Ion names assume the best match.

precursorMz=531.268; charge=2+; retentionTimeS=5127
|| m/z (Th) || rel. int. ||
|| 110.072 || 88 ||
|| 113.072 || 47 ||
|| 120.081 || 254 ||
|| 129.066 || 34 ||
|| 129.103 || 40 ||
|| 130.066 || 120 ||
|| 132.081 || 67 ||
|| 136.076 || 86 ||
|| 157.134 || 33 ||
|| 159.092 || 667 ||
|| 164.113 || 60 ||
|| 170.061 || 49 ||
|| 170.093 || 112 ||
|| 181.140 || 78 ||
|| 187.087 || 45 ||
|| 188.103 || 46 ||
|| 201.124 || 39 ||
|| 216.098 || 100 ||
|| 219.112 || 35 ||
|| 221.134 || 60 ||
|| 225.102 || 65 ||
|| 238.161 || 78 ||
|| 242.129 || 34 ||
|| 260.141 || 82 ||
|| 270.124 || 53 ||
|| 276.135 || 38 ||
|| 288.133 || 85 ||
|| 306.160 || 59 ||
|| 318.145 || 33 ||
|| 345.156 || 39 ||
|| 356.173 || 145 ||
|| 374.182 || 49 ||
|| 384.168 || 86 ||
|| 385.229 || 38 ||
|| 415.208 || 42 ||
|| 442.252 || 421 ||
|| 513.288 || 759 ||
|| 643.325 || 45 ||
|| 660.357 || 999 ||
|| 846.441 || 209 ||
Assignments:
181.140,y1
238.161,y2
385.229,y3
442.252,y4
513.288,y5
660.357,y6
846.441,y7
216.098,b3
164.113,y1-NH3
221.134,y2-NH3
643.325,y6-NH3
415.208,y7-NH3²⁺
384.168,b4-H2O
188.103,a3
129.066,internal AG
219.112,internal FA
260.141,internal TW-CO
270.124,internal TW-H2O
276.135,internal FAG
288.133,internal TW
345.156,internal GTW
120.081,imm F
159.092,imm W
Peptide call: GGTWFAGFGR[+6.0201]
How sure: 99%
Modified residues: a heavy SILAC label on R10
Elemental formula: C44[13C]6H66N14O12
Calculated mass: 1060.5186 Da
Explained intensity: 80%

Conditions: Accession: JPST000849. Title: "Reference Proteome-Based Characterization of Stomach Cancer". This one is from Homo sapiens. Recorded for this sample: strain: SNU-1; material: cells; health: stomach cancer; fraction: fraction 7. The sample was digested using trypsin. Spectra were recorded on Q Exactive using HCD fragmentation.